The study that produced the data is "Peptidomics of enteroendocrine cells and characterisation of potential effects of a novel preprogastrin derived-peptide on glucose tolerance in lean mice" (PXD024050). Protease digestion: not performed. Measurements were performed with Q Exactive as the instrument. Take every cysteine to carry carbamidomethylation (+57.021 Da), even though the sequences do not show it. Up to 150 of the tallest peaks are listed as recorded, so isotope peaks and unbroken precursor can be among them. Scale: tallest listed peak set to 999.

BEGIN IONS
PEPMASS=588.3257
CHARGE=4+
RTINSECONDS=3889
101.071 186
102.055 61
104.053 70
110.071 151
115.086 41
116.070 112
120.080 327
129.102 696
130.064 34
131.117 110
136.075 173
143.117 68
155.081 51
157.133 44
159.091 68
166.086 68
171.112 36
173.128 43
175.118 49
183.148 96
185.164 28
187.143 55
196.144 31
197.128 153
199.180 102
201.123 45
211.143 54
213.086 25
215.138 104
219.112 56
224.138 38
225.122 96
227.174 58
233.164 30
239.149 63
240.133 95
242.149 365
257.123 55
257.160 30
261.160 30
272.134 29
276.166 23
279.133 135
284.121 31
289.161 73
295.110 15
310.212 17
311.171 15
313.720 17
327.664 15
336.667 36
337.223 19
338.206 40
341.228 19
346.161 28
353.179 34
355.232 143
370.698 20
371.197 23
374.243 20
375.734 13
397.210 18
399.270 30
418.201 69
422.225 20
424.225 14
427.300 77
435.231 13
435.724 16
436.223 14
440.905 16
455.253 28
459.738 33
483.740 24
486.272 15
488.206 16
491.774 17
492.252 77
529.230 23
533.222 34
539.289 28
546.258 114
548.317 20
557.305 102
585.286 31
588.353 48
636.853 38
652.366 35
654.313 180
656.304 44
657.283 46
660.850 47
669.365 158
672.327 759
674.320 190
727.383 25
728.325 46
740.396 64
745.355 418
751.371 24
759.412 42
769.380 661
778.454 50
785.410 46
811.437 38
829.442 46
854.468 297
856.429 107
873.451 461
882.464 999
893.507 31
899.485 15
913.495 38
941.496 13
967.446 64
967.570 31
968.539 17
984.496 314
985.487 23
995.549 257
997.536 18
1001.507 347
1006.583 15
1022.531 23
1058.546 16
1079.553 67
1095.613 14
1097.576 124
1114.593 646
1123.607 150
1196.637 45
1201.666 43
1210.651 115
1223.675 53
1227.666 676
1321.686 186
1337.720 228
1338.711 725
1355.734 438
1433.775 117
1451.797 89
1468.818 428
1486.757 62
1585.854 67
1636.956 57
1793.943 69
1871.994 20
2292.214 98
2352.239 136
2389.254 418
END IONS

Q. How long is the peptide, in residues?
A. Residue count: 20.

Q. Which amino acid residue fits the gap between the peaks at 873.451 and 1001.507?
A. Spacing 128.056 -> glutamine (Q), residue mass 128.059.

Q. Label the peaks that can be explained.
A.
289.16 y2 +RN
418.20 y3 +E
546.26 y4 +Q
674.32 y5 +Q
745.36 y6 +A
873.45 y7 +K
1001.51 y8 +Q
1114.59 y9 +L
1227.67 y10 +L
1355.73 y11 +Q
1468.82 y12 +L
341.23 b3 +ALR
557.31 b5 +TD
672.33 b6 +D
336.67 b6++
769.38 b7 +P
882.46 b8 +L
995.55 b9 +L
1123.61 b10 +Q
272.13 y2-NH3
529.23 y4-NH3
656.30 y5-H2O
728.33 y6-NH3
856.43 y7-NH3
492.25 y8-H2O++
1210.65 y10-NH3
1337.72 y11-H2O
1338.71 y11-NH3
669.37 y11-H2O++
1451.80 y12-NH3
539.29 b5-H2O
654.31 b6-H2O
327.66 b6-H2O++
751.37 b7-H2O
157.13 a2
854.47 a8
1095.61 a10
183.15 internal PL-CO
199.18 internal LL-CO
211.14 internal PL
213.09 internal DP
227.17 internal LL
242.15 internal LQ
257.12 internal QQ
257.16 internal QK
355.23 internal LLQ
488.21 internal RTDD
101.07 imm Q
102.06 imm E

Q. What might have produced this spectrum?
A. ALRTDDPLLQLLQKAQQERN
P(correct): 0.99
Other possibilities: none

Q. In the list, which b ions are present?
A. b3, b5, b6, b7, b8, b9 and b10.

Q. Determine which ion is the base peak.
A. m/z 882.464 is assigned as b8, that is, the first 8 residues (ALRTDDPL), charge 1+.

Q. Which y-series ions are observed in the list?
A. y2, y3, y4, y5, y6, y7, y8, y9, y10, y11 and y12.

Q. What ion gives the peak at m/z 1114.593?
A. It is y9 at m/z 1114.593: the last 9 residues (LQKAQQERN), charge 1+.